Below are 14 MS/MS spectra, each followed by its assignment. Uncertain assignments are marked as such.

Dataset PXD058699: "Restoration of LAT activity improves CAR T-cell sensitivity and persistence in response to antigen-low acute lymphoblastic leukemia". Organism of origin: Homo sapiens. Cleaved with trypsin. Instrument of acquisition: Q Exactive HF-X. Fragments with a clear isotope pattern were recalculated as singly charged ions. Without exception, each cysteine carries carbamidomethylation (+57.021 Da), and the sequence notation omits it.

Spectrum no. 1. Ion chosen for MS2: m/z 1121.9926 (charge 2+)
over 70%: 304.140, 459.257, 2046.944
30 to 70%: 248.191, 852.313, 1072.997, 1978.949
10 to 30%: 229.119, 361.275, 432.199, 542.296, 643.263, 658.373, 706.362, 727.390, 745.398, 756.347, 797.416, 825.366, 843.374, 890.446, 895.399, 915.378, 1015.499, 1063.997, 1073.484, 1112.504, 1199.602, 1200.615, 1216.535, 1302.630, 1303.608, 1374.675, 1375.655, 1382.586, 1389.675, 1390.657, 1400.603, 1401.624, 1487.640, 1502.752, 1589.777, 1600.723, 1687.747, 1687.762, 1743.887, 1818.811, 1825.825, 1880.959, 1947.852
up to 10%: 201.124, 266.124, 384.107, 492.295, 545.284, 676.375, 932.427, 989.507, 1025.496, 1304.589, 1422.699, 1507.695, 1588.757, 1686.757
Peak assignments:
| m/z | ion |
|---|---|
| 459.26 | y4 |
| 895.40 | y8 |
| 1216.54 | y11 +SFS |
| 1400.60 | y13 +PS |
| 1487.64 | y14 +S |
| 1600.72 | y15 +L |
| 1978.95 | y18 +HQL |
| 643.26 | b5 |
| 756.35 | b6 +L |
| 843.37 | b7 +S |
| 542.30 | y5-H3PO4 |
| 797.42 | y8-H3PO4 |
| 1302.63 | y13-H3PO4 |
| 1382.59 | y13-H2O |
| 1389.68 | y14-H3PO4 |
| 1502.75 | y15-H3PO4 |
| 1743.89 | y17-H3PO4 |
| 1880.96 | y18-H3PO4 |
| 989.51 | y19-H3PO4++ |
| 304.14 | b3-H3PO4 |
| 384.11 | b3-H2O |
| 432.20 | b4-H3PO4 |
| 545.28 | b5-H3PO4 |
| 658.37 | b6-H3PO4 |
| 745.40 | b7-H3PO4 |
| 825.37 | b7-H2O |
| 1686.76 | b16-H3PO4 |
| 1073.00 | precursor-H3PO4++ |
| 201.12 | internal LS |
| 266.12 | internal HQ |
| 492.30 | internal HQLL |
| 676.38 | internal PHQLLS |
| 1687.75 | b16-H3PO4 isotope |
Top candidate: S(+79.97)PHQLLSPSSFSPSAT(+79.97)PSQK (confidence 95%)
Precursor error: -0.1 ppm
Bonds covered: 7 of 19
Residues whose order the peaks leave open: S1-P2, H3-L5, P8-S9, S10-S12, P13-T16, P17-K20

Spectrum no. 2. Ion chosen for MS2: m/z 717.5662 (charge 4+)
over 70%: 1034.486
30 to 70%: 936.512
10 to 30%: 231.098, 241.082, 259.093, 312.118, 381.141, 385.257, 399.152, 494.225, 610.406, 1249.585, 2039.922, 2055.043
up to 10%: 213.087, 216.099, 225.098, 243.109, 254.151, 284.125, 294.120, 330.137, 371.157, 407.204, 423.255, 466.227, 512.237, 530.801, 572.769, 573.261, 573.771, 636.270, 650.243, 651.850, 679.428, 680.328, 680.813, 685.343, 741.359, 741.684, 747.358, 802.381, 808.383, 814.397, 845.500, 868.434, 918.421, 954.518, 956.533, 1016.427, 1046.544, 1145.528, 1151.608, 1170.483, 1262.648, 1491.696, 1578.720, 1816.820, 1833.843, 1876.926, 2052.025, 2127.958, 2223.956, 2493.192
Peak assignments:
| m/z | ion |
|---|---|
| 385.26 | y3 +PIR |
| 610.41 | y5 +PK |
| 1034.49 | y8 +PCS(+79.97) |
| 1249.59 | y10 +SQ |
| 1491.70 | y12 +NQ |
| 1578.72 | y13 +S |
| 1833.84 | y16 +PGT |
| 259.09 | b2 +EE |
| 330.14 | b3 +A |
| 679.43 | y6-H3PO4 |
| 936.51 | y8-H3PO4 |
| 1145.53 | y9-NH3 |
| 572.77 | y9-H2O++ |
| 573.26 | y9-NH3++ |
| 1151.61 | y10-H3PO4 |
| 680.33 | y11-H2O++ |
| 680.81 | y11-NH3++ |
| 1816.82 | y16-NH3 |
| 868.43 | y16-H3PO4++ |
| 2039.92 | y18-H3PO4 |
| 241.08 | b2-H2O |
| 312.12 | b3-H2O |
| 399.15 | b4-H2O |
| 512.24 | b5-H2O |
| 1016.43 | b9-H2O |
| 1170.48 | b11-H2O |
| 636.27 | b12-H2O++ |
| 231.10 | a2 |
| 216.10 | internal QS |
| 225.10 | internal SH |
| 243.11 | internal NQ |
| 650.24 | internal PCS(+79.97)PK |
Top candidate: EEASLLSHS(+79.97)PGTSNQSQPCS(+79.97)PKPIR (confidence 70%); or EEASLLS(+79.97)HSPGTSNQSQPCS(+79.97)PKPIR (confidence 10%); or EEAS(+79.97)LLSHSPGTSNQSQPCS(+79.97)PKPIR (confidence 5%)

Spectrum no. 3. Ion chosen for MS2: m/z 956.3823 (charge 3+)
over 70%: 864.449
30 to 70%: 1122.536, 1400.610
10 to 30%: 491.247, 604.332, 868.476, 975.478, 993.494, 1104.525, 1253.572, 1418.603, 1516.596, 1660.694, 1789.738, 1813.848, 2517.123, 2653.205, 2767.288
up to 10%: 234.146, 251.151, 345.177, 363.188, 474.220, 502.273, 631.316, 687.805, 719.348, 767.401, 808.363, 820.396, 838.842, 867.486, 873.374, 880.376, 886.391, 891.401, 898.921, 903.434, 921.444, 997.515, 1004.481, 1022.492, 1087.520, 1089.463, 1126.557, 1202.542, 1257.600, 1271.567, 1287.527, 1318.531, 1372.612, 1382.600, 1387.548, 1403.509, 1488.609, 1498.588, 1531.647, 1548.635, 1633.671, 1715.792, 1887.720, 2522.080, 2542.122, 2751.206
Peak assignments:
| m/z | ion |
|---|---|
| 234.15 | y2 +SK |
| 363.19 | y3 +E |
| 491.25 | y4 +Q |
| 604.33 | y5 +L |
| 767.40 | y6 +Y |
| 864.45 | y7 +P |
| 993.49 | y8 +E |
| 1122.54 | y9 +E |
| 1253.57 | y10 +M |
| 719.35 | b6 |
| 820.40 | b7 +T |
| 921.44 | b8 +T |
| 1022.49 | b9 +T |
| 1318.53 | b11 +T(+79.97)D |
| 345.18 | y3-H2O |
| 474.22 | y4-NH3 |
| 975.48 | y8-H2O |
| 1104.53 | y9-H2O |
| 903.43 | b8-H2O |
| 1004.48 | b9-H2O |
| 1387.55 | b12-H3PO4 |
| 1516.60 | b13-H3PO4 |
Top candidate: LPQQDHTTTT(+79.97)DS(+79.97)EMEEPYLQESK (confidence 85%); or LPQQDHTTT(+79.97)TDS(+79.97)EMEEPYLQESK (confidence 10%)
Precursor error: -1.5 ppm
Bonds covered: 14 of 22
Residues whose order the peaks leave open: L1-H6, T10-D11, S12-E13, S22-K23

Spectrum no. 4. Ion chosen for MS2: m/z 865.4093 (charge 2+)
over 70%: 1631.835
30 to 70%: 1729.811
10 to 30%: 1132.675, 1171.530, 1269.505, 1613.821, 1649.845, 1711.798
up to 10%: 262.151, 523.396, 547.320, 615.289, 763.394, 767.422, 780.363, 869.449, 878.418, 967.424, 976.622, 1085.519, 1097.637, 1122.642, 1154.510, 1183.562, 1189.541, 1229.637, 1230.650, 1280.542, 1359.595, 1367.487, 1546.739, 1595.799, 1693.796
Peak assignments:
| m/z | ion |
|---|---|
| 262.15 | y2 +SR |
| 547.32 | y5 +ATI |
| 763.39 | y7 +SE |
| 878.42 | y8 +D |
| 1359.60 | y12 |
| 780.36 | y14++ +SL |
| 967.42 | b9 |
| 869.45 | b9-H3PO4 |
| 1085.52 | b11-H3PO4 |
| 1729.81 | precursor |
Top candidate: LGSLS(+79.97)ARSDSEATISR (confidence 45%); or LGSLSARS(+79.97)DSEATISR (confidence 35%); or LGS(+79.97)LSARSDSEATISR (confidence 10%)

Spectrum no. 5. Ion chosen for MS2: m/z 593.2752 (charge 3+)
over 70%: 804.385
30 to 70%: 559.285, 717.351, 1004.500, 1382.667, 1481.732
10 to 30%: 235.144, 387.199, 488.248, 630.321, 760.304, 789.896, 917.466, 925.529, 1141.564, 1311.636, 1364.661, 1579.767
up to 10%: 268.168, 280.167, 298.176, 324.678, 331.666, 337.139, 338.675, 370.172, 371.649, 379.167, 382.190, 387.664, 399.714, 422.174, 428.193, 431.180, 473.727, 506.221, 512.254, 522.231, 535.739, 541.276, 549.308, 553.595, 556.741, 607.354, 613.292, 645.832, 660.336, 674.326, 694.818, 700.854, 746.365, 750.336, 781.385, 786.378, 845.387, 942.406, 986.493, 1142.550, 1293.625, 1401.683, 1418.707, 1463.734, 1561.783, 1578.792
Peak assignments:
| m/z | ion |
|---|---|
| 387.20 | y3 +PDR |
| 488.25 | y4 +T |
| 559.29 | y5 +A |
| 630.32 | y6 +A |
| 717.35 | y7 +S |
| 804.39 | y8 +S |
| 917.47 | y9 +I |
| 1004.50 | y10 +S |
| 1141.56 | y11 +H |
| 298.18 | b3 +TPV |
| 387.66 | b7++ |
| 431.18 | b8++ +S |
| 370.17 | y3-NH3 |
| 541.28 | y5-H2O |
| 613.29 | y6-NH3 |
| 786.38 | y8-H2O |
| 986.49 | y10-H2O |
| 1311.64 | y13-H3PO4 |
| 1382.67 | y14-H3PO4 |
| 1481.73 | y15-H3PO4 |
| 1578.79 | y16-H3PO4 |
| 789.90 | y16-H3PO4++ |
| 280.17 | b3-H2O |
| 338.68 | b7-H3PO4++ |
| 382.19 | b8-H3PO4++ |
| 422.17 | b8-H2O++ |
| 522.23 | b10-H2O++ |
| 268.17 | internal PVA |
Top candidate: TPVAS(+79.97)THSISSAATPDR (confidence 80%); or TPVAST(+79.97)HSISSAATPDR (confidence 10%); or T(+79.97)PVASTHSISSAATPDR (confidence 10%)

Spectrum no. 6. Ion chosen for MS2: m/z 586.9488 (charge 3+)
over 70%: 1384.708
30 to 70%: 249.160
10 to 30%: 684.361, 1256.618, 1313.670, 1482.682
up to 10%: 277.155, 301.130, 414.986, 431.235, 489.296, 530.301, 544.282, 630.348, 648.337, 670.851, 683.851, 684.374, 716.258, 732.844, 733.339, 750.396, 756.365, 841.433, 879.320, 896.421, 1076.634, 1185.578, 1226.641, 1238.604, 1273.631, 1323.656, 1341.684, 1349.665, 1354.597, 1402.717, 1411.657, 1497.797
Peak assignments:
| m/z | ion |
|---|---|
| 489.30 | y3 +WRK |
| 1411.66 | y11 |
| 1482.68 | y12 +A |
| 277.16 | b2 +YI |
| 841.43 | y7-H3PO4 |
| 1226.64 | y10-H3PO4 |
| 1313.67 | y11-H3PO4 |
| 1384.71 | y12-H3PO4 |
| 732.84 | y12-H2O++ |
| 733.34 | y12-NH3++ |
| 1497.80 | y13-H3PO4 |
| 249.16 | a2 |
Top candidate: YIASTQRPDGT(+79.97)WRK (confidence 40%); or YIAS(+79.97)TQRPDGTWRK (confidence 30%); or YIAST(+79.97)QRPDGTWRK (confidence 20%)

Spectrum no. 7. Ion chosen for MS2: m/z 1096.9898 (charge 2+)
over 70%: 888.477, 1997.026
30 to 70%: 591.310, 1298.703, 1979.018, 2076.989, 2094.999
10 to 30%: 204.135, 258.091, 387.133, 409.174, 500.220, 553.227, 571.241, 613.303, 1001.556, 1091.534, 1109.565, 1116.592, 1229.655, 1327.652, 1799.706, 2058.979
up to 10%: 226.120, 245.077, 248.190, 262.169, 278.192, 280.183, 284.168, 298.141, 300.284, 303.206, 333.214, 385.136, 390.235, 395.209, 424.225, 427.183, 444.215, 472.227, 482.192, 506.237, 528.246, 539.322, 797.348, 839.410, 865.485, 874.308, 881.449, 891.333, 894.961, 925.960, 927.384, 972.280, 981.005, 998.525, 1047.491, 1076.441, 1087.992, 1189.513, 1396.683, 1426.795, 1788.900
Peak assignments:
| m/z | ion |
|---|---|
| 204.14 | y2 +GK |
| 303.21 | y3 +V |
| 390.24 | y4 +S |
| 591.31 | y7 +GGS |
| 888.48 | y10 +PSI |
| 1001.56 | y11 +L |
| 1116.59 | y12 +D |
| 1229.66 | y13 +L |
| 1396.68 | y14 +S(+79.97) |
| 245.08 | b2 +ED |
| 1298.70 | y14-H3PO4 |
| 1426.80 | y15-H3PO4 |
| 925.96 | y19-H3PO4++ |
| 385.14 | b4-H2O |
| 571.24 | b6-H3PO4 |
| 1087.99 | precursor-H2O++ |
Top candidate: EDSAS(+79.97)VKS(+79.97)LDLPSIGGSSVGK (confidence 55%); or EDS(+79.97)ASVKS(+79.97)LDLPSIGGSSVGK (confidence 45%)

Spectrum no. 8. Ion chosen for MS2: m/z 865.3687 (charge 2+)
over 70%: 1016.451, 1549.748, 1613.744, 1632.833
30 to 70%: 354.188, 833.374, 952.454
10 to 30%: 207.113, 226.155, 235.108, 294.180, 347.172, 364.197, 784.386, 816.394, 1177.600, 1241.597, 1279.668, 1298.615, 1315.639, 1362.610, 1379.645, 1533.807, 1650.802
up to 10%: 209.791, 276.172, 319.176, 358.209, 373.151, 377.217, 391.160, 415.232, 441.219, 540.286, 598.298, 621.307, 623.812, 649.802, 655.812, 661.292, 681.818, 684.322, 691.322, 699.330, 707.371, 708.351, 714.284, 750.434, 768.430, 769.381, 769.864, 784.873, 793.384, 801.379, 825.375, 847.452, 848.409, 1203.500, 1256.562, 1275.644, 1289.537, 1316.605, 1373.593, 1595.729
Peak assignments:
| m/z | ion |
|---|---|
| 294.18 | y2 +FK |
| 441.22 | y3 +M(+15.99) |
| 691.32 | y5 +SY |
| 1016.45 | y8 +PNN |
| 1241.60 | y10 +PK |
| 621.31 | y10++ |
| 235.11 | b2 +YA |
| 714.28 | b6 |
| 1289.54 | b11 |
| 276.17 | y2-H2O |
| 377.22 | y3-CH4SO |
| 952.45 | y8-CH4SO |
| 1177.60 | y10-CH4SO |
| 655.81 | y11-H3PO4++ |
| 699.33 | y12-H3PO4++ |
| 391.16 | b4-H3PO4 |
| 207.11 | a2 |
| 816.39 | precursor-H3PO4++ |
| 833.37 | precursor-CH4SO++ |
Top candidate: YASS(+79.97)PKPNNSYM(+15.99)FK (confidence 98%)
Precursor error: +0.6 ppm
Bonds covered: 6 of 13
Residues whose order the peaks leave open: Y1-A2, S3-S4, P5-K6, P7-N9, S10-Y11, F13-K14

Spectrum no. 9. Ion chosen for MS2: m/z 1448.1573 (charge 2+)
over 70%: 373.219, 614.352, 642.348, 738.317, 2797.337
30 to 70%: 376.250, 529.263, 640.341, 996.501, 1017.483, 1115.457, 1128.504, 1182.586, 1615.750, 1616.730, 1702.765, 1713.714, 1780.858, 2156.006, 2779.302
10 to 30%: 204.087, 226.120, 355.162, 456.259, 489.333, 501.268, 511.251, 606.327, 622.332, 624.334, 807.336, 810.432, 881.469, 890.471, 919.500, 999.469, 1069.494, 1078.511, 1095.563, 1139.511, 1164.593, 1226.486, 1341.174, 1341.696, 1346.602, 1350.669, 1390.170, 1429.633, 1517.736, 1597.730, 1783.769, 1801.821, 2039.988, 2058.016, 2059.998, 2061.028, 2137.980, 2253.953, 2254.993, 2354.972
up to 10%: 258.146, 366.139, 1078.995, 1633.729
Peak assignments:
| m/z | ion |
|---|---|
| 373.22 | y3 +PTR |
| 738.32 | y6 +PST(+79.97) |
| 1115.46 | y9 +PLS(+79.97) |
| 1713.71 | y15 |
| 2253.95 | y21 |
| 529.26 | b6 |
| 642.35 | b7 +L |
| 810.43 | b9 +PA |
| 881.47 | b10 +A |
| 996.50 | b11 +D |
| 1095.56 | b12 +V |
| 1182.59 | b13 +S |
| 1350.67 | b15 +PA |
| 1780.86 | b19 |
| 456.26 | y4-H3PO4 |
| 640.34 | y6-H3PO4 |
| 807.34 | y7-H3PO4 |
| 1017.48 | y9-H3PO4 |
| 1226.49 | y10-H2O |
| 1346.60 | y12-H3PO4 |
| 1615.75 | y15-H3PO4 |
| 1702.77 | y16-H3PO4 |
| 1801.82 | y17-H3PO4 |
| 2156.01 | y21-H3PO4 |
| 1078.51 | y21-H3PO4++ |
| 511.25 | b6-H2O |
| 624.33 | b7-H2O |
| 1164.59 | b13-H2O |
| 2060.00 | b22-H3PO4 |
| 501.27 | a6 |
| 614.35 | a7 |
| 258.15 | internal SGL |
| 355.16 | internal PAAD |
Top candidate: LPSSSGLPAADVSPATAEEPLS(+79.97)PST(+79.97)PTR (confidence 90%); or LPSSSGLPAADVSPATAEEPLS(+79.97)PS(+79.97)TPTR (confidence 5%)
Precursor error: +0.4 ppm
Bonds covered: 11 of 27
Residues whose order the peaks leave open: L1-G6, P8-A9, P14-A15, T16-E19, P20-S22, P23-T25, P26-R28

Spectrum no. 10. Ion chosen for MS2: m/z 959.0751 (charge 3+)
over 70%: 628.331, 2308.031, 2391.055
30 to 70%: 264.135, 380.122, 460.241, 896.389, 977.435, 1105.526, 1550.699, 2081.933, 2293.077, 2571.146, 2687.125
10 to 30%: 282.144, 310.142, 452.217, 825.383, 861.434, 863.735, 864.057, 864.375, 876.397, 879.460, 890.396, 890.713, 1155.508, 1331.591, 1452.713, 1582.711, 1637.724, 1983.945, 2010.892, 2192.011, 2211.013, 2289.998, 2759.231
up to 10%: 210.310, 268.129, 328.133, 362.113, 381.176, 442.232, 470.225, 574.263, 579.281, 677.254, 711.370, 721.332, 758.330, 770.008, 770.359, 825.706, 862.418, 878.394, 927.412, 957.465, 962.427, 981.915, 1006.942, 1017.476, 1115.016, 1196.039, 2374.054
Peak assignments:
| m/z | ion |
|---|---|
| 460.24 | y4 |
| 628.33 | y6 +PA |
| 977.44 | y9 +PAT(+79.97) |
| 1105.53 | y10 +K |
| 1550.70 | y14 |
| 1637.72 | y15 +S |
| 876.40 | y16++ +N |
| 962.43 | y18++ +AT |
| 2010.89 | y19 +S |
| 2081.93 | y20 +A |
| 2308.03 | y22 +PE |
| 2687.13 | y25 +PTT(+79.97) |
| 896.39 | y25+++ |
| 442.23 | y4-H2O |
| 711.37 | y7-H3PO4 |
| 879.46 | y9-H3PO4 |
| 1452.71 | y14-H3PO4 |
| 1983.95 | y20-H3PO4 |
| 2290.00 | y22-H2O |
| 2391.06 | y23-H3PO4 |
| 1196.04 | y23-H3PO4++ |
| 268.13 | b3-H2O |
| 470.23 | b5-H3PO4 |
| 362.11 | internal PTT(+79.97)-H2O |
| 380.12 | internal PTT(+79.97) |
| 574.26 | internal PCTSK |
| 677.25 | internal PTT(+79.97)PEA |
Top candidate: TSPTT(+79.97)PEASATNSPCTSKPAT(+79.97)PAPSEK (confidence 60%); or TS(+79.97)PTTPEASATNSPCTSKPAT(+79.97)PAPSEK (confidence 20%); or TSPTTPEAS(+79.97)ATNSPCTSKPAT(+79.97)PAPSEK (confidence 10%)

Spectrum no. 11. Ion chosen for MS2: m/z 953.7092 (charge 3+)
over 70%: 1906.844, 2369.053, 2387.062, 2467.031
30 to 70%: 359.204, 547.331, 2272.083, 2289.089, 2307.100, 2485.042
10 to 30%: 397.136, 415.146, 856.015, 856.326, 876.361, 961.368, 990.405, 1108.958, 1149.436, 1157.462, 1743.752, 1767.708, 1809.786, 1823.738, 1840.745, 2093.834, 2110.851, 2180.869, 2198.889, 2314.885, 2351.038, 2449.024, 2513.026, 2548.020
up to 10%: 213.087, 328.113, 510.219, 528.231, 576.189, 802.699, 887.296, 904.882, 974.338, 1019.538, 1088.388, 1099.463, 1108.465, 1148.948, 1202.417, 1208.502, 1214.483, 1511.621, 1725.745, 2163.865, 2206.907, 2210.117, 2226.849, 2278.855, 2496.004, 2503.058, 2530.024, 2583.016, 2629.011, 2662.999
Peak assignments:
| m/z | ion |
|---|---|
| 359.20 | y3 +PSR |
| 887.30 | y7 |
| 974.34 | y8 +S |
| 1088.39 | y9 +N |
| 1202.42 | y10 +N |
| 2226.85 | y19 |
| 1157.46 | y20++ +S |
| 2629.01 | y23 +DSL |
| 876.36 | y8-H3PO4 |
| 990.41 | y9-H3PO4 |
| 2093.83 | y18-H2O |
| 1108.47 | y20-H3PO4++ |
| 1148.95 | y20-NH3++ |
| 2496.00 | y22-H2O |
| 1208.50 | y22-H3PO4++ |
| 213.09 | b2-H2O |
| 328.11 | b3-H2O |
| 415.15 | b4-H2O |
| 528.23 | b5-H2O |
| 1511.62 | b14-H2O |
| 1108.96 | y20-H3PO4++ isotope |
Top candidate: ETDSLSDEVTHNSNQNNSNCSS(+79.97)PSR (confidence 70%); or ETDSLSDEVTHNSNQNNSNCS(+79.97)SPSR (confidence 15%)

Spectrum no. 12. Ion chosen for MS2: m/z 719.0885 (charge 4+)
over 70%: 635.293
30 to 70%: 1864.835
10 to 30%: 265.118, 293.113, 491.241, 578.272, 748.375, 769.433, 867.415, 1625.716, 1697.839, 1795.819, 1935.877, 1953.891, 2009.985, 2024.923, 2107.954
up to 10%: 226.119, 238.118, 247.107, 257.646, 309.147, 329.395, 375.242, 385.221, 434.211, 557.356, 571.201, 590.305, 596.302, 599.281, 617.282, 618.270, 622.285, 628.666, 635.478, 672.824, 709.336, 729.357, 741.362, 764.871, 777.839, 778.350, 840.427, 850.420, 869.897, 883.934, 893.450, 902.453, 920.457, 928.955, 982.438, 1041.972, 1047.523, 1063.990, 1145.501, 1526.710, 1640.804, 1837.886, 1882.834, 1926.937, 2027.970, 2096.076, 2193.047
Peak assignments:
| m/z | ion |
|---|---|
| 434.21 | y4 |
| 491.24 | y5 +G |
| 578.27 | y6 +S |
| 635.29 | y7 +G |
| 748.38 | y8 +L |
| 920.46 | y10 +AT |
| 741.36 | b7 |
| 777.84 | b15++ |
| 1625.72 | b16 +A |
| 869.90 | b17++ +I |
| 1795.82 | b18 +G |
| 599.28 | b18+++ |
| 1882.83 | b19 +S |
| 1953.89 | b20 +A |
| 2024.92 | b21 +A |
| 709.34 | b22+++ +T |
| 617.28 | y7-H2O |
| 618.27 | y7-NH3 |
| 309.15 | y7-H2O++ |
| 902.45 | y10-H2O |
| 1640.80 | b17-H3PO4 |
| 1697.84 | b18-H3PO4 |
| 1864.84 | b19-H2O |
| 1935.88 | b20-H2O |
| 1926.94 | b21-H3PO4 |
| 2027.97 | b22-H3PO4 |
| 2107.95 | b22-H2O |
Top candidate: LDDSPRGPGQGS(+79.97)GHLAIGSAATLGSGGMAR (confidence 60%); or LDDS(+79.97)PRGPGQGSGHLAIGSAATLGSGGMAR (confidence 30%)

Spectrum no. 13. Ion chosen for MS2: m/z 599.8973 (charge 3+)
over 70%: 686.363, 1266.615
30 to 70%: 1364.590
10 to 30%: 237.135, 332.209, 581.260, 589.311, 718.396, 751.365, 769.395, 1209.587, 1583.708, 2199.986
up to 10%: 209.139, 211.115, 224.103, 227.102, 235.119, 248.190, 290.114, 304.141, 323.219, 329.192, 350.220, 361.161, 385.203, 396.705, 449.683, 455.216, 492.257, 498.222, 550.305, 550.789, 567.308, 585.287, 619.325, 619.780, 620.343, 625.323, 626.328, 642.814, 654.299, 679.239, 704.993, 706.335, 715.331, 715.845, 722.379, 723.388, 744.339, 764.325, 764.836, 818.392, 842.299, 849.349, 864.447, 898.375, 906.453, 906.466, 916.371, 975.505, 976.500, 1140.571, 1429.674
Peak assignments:
| m/z | ion |
|---|---|
| 329.19 | y3 +GPR |
| 492.26 | y4 +Y |
| 589.31 | y5 +P |
| 686.36 | y6 +P |
| 619.78 | y10++ |
| 769.40 | y7-H3PO4 |
| 385.20 | y7-H3PO4++ |
| 906.45 | y8-H3PO4 |
| 1140.57 | y10-H3PO4 |
| 1364.59 | y12-H3PO4 |
| 764.33 | y13-H3PO4++ |
Top candidate: DGYGS(+79.97)PHHT(+79.97)PPYGPR (confidence 90%); or DGY(+79.97)GSPHHT(+79.97)PPYGPR (confidence 5%)
Precursor error: -0.5 ppm
Bonds covered: 5 of 14
Residues whose order the peaks leave open: D1-S5, P6-T9, G13-R15

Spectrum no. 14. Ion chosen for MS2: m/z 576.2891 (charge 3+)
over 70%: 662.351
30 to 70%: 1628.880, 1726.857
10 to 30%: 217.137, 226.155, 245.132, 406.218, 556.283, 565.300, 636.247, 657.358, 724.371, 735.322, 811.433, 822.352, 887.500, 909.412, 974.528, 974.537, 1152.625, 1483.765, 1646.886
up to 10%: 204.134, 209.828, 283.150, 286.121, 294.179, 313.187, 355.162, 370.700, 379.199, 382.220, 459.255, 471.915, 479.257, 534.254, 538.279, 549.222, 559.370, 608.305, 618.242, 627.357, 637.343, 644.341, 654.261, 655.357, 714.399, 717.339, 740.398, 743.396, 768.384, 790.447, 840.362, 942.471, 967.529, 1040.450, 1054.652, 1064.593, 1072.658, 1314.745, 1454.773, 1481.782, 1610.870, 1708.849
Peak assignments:
| m/z | ion |
|---|---|
| 294.18 | y2 +FK |
| 565.30 | y5 +PSS |
| 283.15 | y5++ |
| 662.35 | y6 +P |
| 790.45 | y7 +K |
| 887.50 | y8 +P |
| 974.53 | y9 +S |
| 654.26 | b6 |
| 840.36 | b8 +VS |
| 717.34 | b14++ |
| 644.34 | y6-H2O |
| 479.26 | y9-NH3++ |
| 382.22 | b4-H3PO4 |
| 549.22 | b5-H2O |
| 556.28 | b6-H3PO4 |
| 636.25 | b6-H2O |
| 655.36 | b7-H3PO4 |
| 735.32 | b7-H2O |
| 822.35 | b8-H2O |
| 967.53 | b10-H3PO4 |
| 1064.59 | b11-H3PO4 |
| 1726.86 | precursor |
| 313.19 | internal SPK |
Top candidate: RGS(+79.97)VSSVSPKPPSSFK (confidence 90%); or RGSVS(+79.97)SVSPKPPSSFK (confidence 5%)
Precursor error: +0.2 ppm
Bonds covered: 7 of 15
Residues whose order the peaks leave open: R1-S6, P12-S14, F15-K16